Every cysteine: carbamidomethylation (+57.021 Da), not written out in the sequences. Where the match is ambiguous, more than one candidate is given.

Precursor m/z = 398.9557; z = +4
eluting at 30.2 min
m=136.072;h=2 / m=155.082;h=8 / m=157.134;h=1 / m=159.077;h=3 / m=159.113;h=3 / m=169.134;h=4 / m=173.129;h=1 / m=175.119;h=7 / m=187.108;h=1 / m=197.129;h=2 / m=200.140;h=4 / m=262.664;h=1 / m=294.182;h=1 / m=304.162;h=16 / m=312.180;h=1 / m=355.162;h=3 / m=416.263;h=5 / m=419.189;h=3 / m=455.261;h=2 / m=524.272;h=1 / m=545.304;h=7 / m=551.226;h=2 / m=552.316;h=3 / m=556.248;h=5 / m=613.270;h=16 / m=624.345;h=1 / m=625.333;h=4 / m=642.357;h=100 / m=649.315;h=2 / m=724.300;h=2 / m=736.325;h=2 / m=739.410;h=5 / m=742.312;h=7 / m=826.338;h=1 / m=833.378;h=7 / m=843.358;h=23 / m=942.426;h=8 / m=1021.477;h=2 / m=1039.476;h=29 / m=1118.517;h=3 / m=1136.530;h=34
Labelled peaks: 175.119 -> y1+ | 304.162 -> y2+ | 419.189 -> y3+ | 556.248 -> y4+ | 613.270 -> y5+ | 742.312 -> y6+ | 843.358 -> y7+ | 942.426 -> y8+ | 1039.476 -> y9+ | 1136.530 -> y10+ | 187.108 -> b2+ | 724.300 -> y6-H2O+ | 826.338 -> y7-NH3+ | 1021.477 -> y9-H2O+ | 1118.517 -> y10-H2O+ | 159.113 -> a2+ | 159.077 -> int SA | 169.134 -> int PV-CO | 197.129 -> int PV | 200.140 -> int AK | 294.182 -> int PPV | 524.272 -> int PPVTE
Possible identities:
#1 VSAAKPPVTEGHDER 0.99
Modified residues: none
Formula: C67H109N21O24
Calculated monoisotopic mass: 1591.7954 Da
Explained intensity: 53%
Backbone bonds with an ion: 11 of 14
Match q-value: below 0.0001
Protein match: Uncharacterized protein (g.23924, A0A1B6GHY0)
Position in protein: 39-53

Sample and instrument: Experimental condition: organism: Cuerna striata; material: spermatostyles (pooled from several males); extract: SDS-PAGE gel slice, in-gel tryptic digest; fraction: gel slice 2. The enzyme used for digestion was trypsin. The experiment used Orbitrap Fusion Lumos as its mass spectrometer.